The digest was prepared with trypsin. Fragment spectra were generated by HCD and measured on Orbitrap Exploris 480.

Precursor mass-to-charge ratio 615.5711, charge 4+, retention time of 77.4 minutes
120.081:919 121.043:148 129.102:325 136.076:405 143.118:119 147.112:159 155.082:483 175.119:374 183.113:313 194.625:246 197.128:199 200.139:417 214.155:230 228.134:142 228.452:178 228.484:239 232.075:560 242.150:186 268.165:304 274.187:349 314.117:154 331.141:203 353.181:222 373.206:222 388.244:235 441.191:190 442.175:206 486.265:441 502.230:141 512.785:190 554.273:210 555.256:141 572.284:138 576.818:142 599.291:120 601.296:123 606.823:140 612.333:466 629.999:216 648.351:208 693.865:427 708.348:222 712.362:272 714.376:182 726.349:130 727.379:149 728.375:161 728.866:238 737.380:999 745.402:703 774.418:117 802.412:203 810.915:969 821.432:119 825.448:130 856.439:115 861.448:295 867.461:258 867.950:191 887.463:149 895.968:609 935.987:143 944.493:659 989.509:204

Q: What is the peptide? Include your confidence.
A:
1. QVCQLPGLFSYAQHIASIDGRR, probability 99%

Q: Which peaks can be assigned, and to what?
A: 120.081 (F immonium) | 136.076 (Y immonium) | 155.082 (int(PG)) | 175.119 (y1) | 194.625 (y3^2) | 200.139 (a2) | 214.155 (int(QL-CO)) | 228.134 (b2) | 232.075 (int(CQ)) | 242.150 (int(QL)) | 268.165 (int(LPG)) | 314.117 (b3-NH3) | 331.141 (b3) | 388.244 (y3) | 441.191 (b4-H2O) | 442.175 (b4-NH3) | 512.785 (y9^2) | 554.273 (b5-H2O) | 555.256 (b5-NH3) | 572.284 (b5) | 576.818 (y10^2) | 612.333 (y11^2) | 629.999 (y17^3) | 693.865 (y12^2) | 708.348 (b7-H2O) | 728.375 (y13-H2O^2) | 728.866 (y13-NH3^2) | 737.380 (y13^2) | 774.418 (y7) | 810.915 (y14^2) | 821.432 (b8-H2O) | 867.461 (y15^2) | 895.968 (y16^2) | 935.987 (y17-NH3^2) | 944.493 (y17^2)

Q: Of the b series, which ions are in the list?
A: b2, b3 and b5.

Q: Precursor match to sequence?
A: The calculated m/z equals 615.5708; accordingly, the error equals +0.5 ppm.

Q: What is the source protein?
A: Mitochondrial carrier homolog 2 (MTCH2, Q9Y6C9), residues 47 to 68.